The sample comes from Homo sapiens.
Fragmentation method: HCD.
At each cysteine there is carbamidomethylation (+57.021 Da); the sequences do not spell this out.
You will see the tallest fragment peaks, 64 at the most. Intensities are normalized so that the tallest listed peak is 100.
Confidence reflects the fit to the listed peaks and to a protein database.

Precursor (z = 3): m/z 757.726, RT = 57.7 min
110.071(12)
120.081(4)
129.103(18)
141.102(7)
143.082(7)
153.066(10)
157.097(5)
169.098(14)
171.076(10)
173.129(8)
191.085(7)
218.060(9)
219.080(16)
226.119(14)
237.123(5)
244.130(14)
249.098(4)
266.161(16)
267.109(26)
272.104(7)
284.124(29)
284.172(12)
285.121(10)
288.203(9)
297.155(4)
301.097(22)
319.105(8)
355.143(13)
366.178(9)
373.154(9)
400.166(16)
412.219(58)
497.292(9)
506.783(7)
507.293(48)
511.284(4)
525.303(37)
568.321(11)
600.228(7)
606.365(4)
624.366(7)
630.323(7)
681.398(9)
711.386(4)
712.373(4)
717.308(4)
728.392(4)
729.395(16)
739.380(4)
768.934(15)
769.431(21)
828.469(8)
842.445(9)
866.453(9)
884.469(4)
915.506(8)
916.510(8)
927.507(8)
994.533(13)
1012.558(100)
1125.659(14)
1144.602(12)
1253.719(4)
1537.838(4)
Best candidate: GCTVSMVPADKLPSFLANVHK
Est. probability: 99%
Close rivals: none in contention
Molecular formula: C100H163N27O29S2; Bond coverage: 13 of 20; Order taken from the database: G1-C2, S5-V7, P8-D10, N18-V19, H20-K21
Identified fragments: 110.071: H immonium; 120.081: F immonium; 129.103: y1-H2O; 218.060: b2; 266.161: y2-H2O; 284.124: internal PAD; 284.172: y2; 301.097: b3-H2O; 319.105: b3; 400.166: b4-H2O; 412.219: internal PADK; 497.292: y4; 506.783: y9(2+); 525.303: internal PADKL; 568.321: y5; 630.323: internal PSFLAN; 681.398: y6; 711.386: y13-H2O(2+); 717.308: b7-H2O; 768.934: y14(2+); 769.431: y14(2+)+i; 828.469: y7; 915.506: y8; 916.510: y8+i; 927.507: y17(2+); 994.533: y9-H2O; 1012.558: y9; 1125.659: y10; 1253.719: y11